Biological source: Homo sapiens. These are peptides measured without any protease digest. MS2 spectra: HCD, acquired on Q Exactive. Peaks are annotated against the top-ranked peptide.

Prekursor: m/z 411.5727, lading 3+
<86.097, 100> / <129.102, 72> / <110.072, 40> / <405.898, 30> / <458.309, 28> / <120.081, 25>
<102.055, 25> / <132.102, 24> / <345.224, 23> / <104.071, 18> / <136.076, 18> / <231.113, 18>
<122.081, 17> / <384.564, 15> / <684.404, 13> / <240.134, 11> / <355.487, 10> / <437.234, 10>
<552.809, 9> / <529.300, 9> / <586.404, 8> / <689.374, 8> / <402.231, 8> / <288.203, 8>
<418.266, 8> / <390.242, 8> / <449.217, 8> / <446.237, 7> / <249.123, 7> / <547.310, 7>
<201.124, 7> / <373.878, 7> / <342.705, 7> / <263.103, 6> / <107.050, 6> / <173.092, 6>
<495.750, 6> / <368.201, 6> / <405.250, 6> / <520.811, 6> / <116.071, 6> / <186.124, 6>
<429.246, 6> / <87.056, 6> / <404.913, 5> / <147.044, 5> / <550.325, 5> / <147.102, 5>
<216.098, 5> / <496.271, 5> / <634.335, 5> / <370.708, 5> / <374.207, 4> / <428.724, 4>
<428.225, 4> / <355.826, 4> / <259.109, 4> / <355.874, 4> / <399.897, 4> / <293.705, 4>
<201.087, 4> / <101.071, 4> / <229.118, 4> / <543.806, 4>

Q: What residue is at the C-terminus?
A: Leucine or isoleucine (L/I)

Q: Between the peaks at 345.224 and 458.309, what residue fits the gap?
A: Subtraction gives 113.085, which matches the residue mass of leucine or isoleucine (L/I) (113.084).

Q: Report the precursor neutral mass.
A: Using (m/z − 1.00728) × 3, the mass is 1231.696 Da.

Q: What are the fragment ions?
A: immonium L/I = 86.097, prec-NH3+++ = 405.898, y4 = 458.309, immonium E = 102.055, y1 = 132.102, y3 = 345.224, b2-H2O = 240.134, y9++ = 552.809, y5 = 586.404, y2 = 288.203, prec-CH4SO+++ = 390.242, y9-CH4SO++ = 520.811, y5++ = 293.705, y9-H2O++ = 543.806

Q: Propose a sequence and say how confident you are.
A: KEM(ox)LEKIGRL
Reliability: 0.99
Alternatives: none